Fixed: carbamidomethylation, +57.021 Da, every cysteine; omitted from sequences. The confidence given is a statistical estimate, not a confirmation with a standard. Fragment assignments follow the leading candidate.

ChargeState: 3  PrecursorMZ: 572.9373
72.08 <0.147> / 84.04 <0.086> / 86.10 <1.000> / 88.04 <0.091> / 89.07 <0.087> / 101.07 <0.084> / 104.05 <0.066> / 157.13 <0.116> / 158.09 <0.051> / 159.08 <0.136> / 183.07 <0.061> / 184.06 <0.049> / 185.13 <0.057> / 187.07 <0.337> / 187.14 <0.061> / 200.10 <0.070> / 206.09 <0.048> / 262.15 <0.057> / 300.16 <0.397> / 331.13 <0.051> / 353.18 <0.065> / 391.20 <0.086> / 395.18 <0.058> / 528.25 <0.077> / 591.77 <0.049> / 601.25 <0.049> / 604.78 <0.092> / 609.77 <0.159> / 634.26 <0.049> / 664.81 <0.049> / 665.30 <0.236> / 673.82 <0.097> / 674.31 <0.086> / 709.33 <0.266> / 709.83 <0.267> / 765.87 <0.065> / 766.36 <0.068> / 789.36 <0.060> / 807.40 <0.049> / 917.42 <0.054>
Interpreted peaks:
- 72.08: imm(V)
- 84.04: imm(E-H2O)
- 86.10: imm(L/I)
- 88.04: a1
- 101.07: imm(Q)
- 158.09: y1-NH3
- 159.08: a2
- 185.13: int AL
- 187.07: b2
- 200.10: int AQ
- 262.15: y2
- 300.16: b3
- 331.13: int QSD
- 353.18: b4-H2O
- 391.20: y3
- 528.25: y4
- 609.77: y10^2+
- 664.81: y11-H2O^2+
- 665.30: y11-NH3^2+
- 709.33: y12^2+
- 709.83: y12^2+ isotope
- 765.87: y13^2+
- 789.36: y6
- 917.42: y7
Top candidate: DALAQSDVQNFHESR - secure, 99%
Explained intensity: 78% | Bond coverage: 8 of 14 | Protein match: ABC transporter substrate-binding protein (HFX_1692, I3R588) | Position in protein: 279-293 | Taxon: Haloferax mediterranei | Neutral mass: 1715.790 Da | Stretches of unproven order: D1-A2, A4-Q5, S6-V8, N10-F11, S14-R15

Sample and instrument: Derived from Haloferax mediterranei ATCC 33500. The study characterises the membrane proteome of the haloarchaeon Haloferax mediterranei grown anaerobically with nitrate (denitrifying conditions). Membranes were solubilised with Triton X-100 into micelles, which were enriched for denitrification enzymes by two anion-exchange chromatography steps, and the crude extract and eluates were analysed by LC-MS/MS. The protein sample was treated with trypsin for digestion. MS2 fragmentation method: CID.